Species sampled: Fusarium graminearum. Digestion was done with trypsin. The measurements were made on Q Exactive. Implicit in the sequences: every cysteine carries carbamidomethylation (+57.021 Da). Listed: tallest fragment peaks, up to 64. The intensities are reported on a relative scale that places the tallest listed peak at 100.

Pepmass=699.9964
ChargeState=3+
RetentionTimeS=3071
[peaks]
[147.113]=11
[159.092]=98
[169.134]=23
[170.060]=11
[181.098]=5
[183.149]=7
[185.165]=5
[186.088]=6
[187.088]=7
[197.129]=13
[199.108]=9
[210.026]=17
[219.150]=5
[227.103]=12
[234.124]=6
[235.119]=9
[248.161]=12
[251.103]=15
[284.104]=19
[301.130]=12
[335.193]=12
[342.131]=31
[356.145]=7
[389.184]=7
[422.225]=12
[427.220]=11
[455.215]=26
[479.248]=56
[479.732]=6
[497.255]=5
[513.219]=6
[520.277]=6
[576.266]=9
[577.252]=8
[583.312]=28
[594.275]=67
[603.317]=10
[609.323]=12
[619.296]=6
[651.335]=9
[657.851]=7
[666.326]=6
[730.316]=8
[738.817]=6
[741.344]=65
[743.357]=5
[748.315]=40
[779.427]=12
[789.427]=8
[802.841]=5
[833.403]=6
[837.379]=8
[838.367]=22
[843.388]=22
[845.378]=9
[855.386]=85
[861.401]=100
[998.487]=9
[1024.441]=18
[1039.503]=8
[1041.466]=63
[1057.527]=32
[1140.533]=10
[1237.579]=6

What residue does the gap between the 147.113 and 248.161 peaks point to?
Subtraction gives 101.048, which matches the residue mass of threonine (T) (101.048).

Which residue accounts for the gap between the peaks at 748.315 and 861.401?
The separation is 113.086, consistent with leucine or isoleucine (L/I) at residue mass 113.084.

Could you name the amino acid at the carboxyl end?
Lysine [K].

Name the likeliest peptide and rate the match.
{"DYKPEDLPVWNFDGSSTK": "99%"}

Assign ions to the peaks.
147.113 [y1], 248.161 [y2], 335.193 [y3], 422.225 [y4], 479.248 [y5], 594.275 [y6], 741.344 [y7], 855.386 [y8], 1041.466 [y9], 1140.533 [y10], 1237.579 [y11], 619.296 [y11(2+)], 748.315 [b6], 861.401 [b7], 479.732 [b8(2+)], 1057.527 [b9], 576.266 [y6-H2O], 577.252 [y6-NH3], 837.379 [y8-H2O], 838.367 [y8-NH3], 1024.441 [y9-NH3], 389.184 [b3-H2O], 843.388 [b7-H2O], 1039.503 [b9-H2O], 251.103 [a2], 833.403 [a7], 169.134 [int(PV-CO)], 197.129 [int(PV)], 199.108 [int(PE-CO)], 227.103 [int(PE)], 301.130 [int(WN)], 342.131 [int(PED)], 455.215 [int(PEDL)], 497.255 [int(PVWN)], 651.335 [int(PEDLPV)]

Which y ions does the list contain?
y1, y2, y3, y4, y5, y6, y7, y8, y9, y10 and y11.

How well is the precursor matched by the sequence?
Calc. m/z 699.9970, error -0.8 ppm.

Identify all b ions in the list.
b6, b7, b8 and b9.